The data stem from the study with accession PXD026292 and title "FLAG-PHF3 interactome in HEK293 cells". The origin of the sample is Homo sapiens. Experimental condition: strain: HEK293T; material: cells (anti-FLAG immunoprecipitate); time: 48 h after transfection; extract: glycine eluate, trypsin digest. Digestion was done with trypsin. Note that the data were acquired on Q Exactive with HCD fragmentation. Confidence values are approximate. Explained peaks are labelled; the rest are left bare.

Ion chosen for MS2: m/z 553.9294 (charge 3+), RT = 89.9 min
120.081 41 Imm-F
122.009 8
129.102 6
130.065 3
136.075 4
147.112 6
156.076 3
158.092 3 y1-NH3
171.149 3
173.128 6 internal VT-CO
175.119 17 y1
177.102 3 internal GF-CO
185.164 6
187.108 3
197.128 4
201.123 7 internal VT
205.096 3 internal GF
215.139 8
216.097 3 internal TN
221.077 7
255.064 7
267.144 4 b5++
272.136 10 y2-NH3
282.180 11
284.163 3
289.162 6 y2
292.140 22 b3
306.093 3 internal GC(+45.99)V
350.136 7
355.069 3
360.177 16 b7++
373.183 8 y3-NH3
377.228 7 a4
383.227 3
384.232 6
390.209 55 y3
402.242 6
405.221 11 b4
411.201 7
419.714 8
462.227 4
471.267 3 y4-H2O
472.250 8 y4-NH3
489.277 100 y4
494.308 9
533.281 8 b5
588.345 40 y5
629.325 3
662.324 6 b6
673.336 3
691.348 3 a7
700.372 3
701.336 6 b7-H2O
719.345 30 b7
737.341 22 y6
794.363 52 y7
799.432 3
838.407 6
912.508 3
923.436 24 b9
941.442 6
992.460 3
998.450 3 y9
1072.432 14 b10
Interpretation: PGHLQEGFGC(+45.99)VVTNR (99%)
Precursor error: +0.4 ppm
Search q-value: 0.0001
Observed mass: 1658.766 Da
Residues the ladder does not order: P1-H3